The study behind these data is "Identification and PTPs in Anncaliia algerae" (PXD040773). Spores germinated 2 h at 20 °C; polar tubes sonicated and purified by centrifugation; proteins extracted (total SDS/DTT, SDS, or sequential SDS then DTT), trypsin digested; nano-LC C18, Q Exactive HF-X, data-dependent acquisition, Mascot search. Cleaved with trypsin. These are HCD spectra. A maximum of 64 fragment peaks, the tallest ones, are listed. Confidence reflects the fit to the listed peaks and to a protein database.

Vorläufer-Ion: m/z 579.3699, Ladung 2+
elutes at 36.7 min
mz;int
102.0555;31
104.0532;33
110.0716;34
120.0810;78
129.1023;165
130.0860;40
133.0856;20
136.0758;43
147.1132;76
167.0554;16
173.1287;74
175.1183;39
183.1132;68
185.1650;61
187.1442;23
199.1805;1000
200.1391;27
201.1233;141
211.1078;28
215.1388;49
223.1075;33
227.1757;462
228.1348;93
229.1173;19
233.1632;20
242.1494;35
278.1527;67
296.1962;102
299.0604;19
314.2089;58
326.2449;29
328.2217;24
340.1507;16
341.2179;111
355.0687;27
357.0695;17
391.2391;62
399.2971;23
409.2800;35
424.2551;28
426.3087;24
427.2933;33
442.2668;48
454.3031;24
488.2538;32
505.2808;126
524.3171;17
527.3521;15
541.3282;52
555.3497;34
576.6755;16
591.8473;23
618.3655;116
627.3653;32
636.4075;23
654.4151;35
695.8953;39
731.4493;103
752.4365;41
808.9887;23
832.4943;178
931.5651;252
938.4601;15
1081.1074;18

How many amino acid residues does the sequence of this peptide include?
Length: 10 residues.

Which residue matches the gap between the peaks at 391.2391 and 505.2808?
The interval measures 114.0417 and matches asparagine (N), residue mass 114.0429.

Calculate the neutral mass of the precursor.
1156.725 Da, i.e. (m/z − 1.00728) × 2.

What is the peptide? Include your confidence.
LIVTLINIMK
Reliability: 0.99

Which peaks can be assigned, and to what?
199.1805 a2, 227.1757 b2, 931.5651 y8, 832.4943 y7, 129.1023 y1-H2O, 201.1233 internal VT, 505.2808 y4, 618.3655 y5, 341.2179 internal LIN, 731.4493 y6, 296.1962 internal IVT-H2O, 228.1348 internal IN, 147.1132 y1, 173.1287 internal VT-CO, 183.1132 internal VT-H2O, 278.1527 y2, 391.2391 y3, 314.2089 internal IVT, 215.1388 internal TL, 442.2668 internal TLIN, 130.0860 y1-NH3, 409.2800 b4-H2O, 427.2933 b4, 104.0532 imm(M), 488.2538 y4-NH3, 326.2449 b3, 200.1391 internal IN-CO, 328.2217 internal TLI, 454.3031 internal LINI, 187.1442 internal TL-CO, 399.2971 a4